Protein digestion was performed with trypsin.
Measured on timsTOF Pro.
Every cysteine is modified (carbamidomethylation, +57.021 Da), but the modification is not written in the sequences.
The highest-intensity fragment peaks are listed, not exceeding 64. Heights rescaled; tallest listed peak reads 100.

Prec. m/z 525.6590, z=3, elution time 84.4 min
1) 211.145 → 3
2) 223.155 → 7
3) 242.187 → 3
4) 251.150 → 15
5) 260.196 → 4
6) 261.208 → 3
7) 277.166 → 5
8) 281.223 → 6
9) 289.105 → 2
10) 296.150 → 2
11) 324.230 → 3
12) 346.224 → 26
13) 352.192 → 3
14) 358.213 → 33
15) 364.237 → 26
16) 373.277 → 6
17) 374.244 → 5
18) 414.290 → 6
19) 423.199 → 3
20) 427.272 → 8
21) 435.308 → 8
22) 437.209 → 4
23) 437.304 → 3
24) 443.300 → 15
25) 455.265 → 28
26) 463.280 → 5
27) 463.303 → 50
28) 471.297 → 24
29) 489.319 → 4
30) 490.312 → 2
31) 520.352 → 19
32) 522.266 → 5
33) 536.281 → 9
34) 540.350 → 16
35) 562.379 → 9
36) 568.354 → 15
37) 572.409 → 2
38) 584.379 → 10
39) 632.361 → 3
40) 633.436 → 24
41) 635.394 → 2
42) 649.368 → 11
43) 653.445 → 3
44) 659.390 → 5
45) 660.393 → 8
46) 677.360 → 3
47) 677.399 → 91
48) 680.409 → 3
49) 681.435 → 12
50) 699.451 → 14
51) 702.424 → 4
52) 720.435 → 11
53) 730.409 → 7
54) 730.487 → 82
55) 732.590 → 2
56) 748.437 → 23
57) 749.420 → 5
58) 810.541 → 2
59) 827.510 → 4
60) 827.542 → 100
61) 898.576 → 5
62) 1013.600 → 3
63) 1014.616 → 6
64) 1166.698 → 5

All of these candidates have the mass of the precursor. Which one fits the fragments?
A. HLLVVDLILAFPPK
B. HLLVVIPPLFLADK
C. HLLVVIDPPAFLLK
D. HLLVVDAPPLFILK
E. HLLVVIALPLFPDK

Candidate D. Matching the b and y ions to the spectrum gives 7 for A, 5 for B, 8 for C, 14 for D and 5 for E.

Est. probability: 0.99
Labelled peaks: 211.15 int. PL; 223.16 a2; 242.19 y2-H2O; 251.15 b2; 260.20 y2; 346.22 b3-H2O; 358.21 int. PLF; 364.24 b3; 373.28 y3; 374.24 int. LFI; 435.31 a4; 455.27 int. PPLF; 463.30 b4; 471.30 int. PLFI; 520.35 y4; 562.38 b5; 568.35 int. PPLFI; 584.38 int. PLFIL; 633.44 y5; 659.39 b6-H2O; 677.40 b6; 681.44 int. PPLFIL; 730.49 y6; 748.44 b7; 827.54 y7; 898.58 y8; 1013.60 y9